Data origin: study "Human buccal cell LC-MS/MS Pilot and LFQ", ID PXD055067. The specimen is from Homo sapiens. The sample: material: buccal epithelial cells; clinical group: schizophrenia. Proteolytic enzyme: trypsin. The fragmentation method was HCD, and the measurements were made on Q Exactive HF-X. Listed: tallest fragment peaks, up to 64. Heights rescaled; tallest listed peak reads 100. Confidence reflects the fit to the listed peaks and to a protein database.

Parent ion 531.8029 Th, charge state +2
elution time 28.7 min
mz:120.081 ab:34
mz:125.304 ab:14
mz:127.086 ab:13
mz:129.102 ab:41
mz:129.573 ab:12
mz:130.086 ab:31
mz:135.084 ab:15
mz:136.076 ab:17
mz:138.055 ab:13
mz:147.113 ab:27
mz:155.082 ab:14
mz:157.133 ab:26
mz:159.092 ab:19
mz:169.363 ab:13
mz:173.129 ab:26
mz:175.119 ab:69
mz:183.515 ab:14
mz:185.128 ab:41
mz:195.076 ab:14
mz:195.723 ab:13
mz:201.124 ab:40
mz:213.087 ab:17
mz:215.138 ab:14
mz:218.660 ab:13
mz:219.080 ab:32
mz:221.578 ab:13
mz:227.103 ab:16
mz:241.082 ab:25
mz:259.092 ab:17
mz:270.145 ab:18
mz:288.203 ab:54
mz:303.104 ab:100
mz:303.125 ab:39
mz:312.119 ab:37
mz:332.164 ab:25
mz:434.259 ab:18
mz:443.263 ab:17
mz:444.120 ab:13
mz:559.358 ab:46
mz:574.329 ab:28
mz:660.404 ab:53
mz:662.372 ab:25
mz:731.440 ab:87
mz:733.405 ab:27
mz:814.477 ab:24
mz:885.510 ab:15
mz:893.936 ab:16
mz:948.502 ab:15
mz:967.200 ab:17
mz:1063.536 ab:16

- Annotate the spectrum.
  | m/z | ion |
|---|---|
| 175.119 | y1 +R |
| 288.203 | y2 +L |
| 559.358 | y5 +VTA |
| 660.404 | y6 +T |
| 731.440 | y7 +A |
| 185.128 | b2 +IA |
| 332.164 | b3 +M(ox) |
| 443.263 | y4-NH3 |
| 814.477 | y8-CH4SO |
| 885.510 | y9-CH4SO |
| 157.133 | a2 |

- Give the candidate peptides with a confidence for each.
  IAM(ox)ATVTALR (near certain, 99%)

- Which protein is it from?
  Fructose-bisphosphate aldolase C (ALDOC, P09972), residues 249 to 258 (other genes whose proteins hold it: 1).

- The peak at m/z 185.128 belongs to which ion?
  The identity of the m/z 185.128 peak is b2: the first 2 residues (IA), charge 1+.

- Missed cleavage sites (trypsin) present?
  No, none.

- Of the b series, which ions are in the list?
  b2 and b3.